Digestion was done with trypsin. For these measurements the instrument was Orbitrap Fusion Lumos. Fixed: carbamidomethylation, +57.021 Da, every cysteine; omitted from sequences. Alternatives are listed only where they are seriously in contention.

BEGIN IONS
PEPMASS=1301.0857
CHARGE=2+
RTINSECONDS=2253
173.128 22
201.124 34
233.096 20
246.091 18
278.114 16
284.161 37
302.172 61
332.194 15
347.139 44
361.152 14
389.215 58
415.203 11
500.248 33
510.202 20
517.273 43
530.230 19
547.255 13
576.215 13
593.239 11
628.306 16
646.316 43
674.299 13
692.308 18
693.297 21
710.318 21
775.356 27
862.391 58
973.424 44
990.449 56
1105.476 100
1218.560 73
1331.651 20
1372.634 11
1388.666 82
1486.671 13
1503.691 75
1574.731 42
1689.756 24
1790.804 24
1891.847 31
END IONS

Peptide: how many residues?
It contains 24 residues.

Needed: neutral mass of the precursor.
Mass (neutral) 2600.157 Da, computed as (m/z − 1.00728) × 2.

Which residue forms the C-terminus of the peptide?
K = lysine.

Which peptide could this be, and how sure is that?
TVTMNYTTDAN[Deamidated]GIIDQSEEQGNAK, very strong, 99%

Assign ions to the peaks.
y3 332.194
y4 389.215
y5 517.273
y6 646.316
y7 775.356
y8 862.391
y9 990.449
y10 1105.476
y11 1218.560
y12 1331.651
y13 1388.666
y14 1503.691
y15 1574.731
y16 1689.756
y17 1790.804
y18 1891.847
b2 201.124
b3 302.172
b5 547.255
b6 710.318
y5-NH3 500.248
y6-H2O 628.306
y9-NH3 973.424
y14-NH3 1486.671
b3-H2O 284.161
b4-H2O 415.203
b5-NH3 530.230
b6-H2O 692.308
b6-NH3 693.297
a2 173.128
TM internal 233.096
MN internal 246.091
NY internal 278.114
TMN internal 347.139
TMNY internal 510.202

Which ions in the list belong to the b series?
b2, b3, b5 and b6.

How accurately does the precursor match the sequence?
A theoretical m/z of 1301.0847 puts the error at +0.8 ppm.

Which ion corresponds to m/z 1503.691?
At m/z 1503.691 the ion is y14, which denotes the last 14 residues (NGIIDQSEEQGNAK), charge 1+.

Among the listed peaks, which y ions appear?
y3, y4, y5, y6, y7, y8, y9, y10, y11, y12, y13, y14, y15, y16, y17 and y18.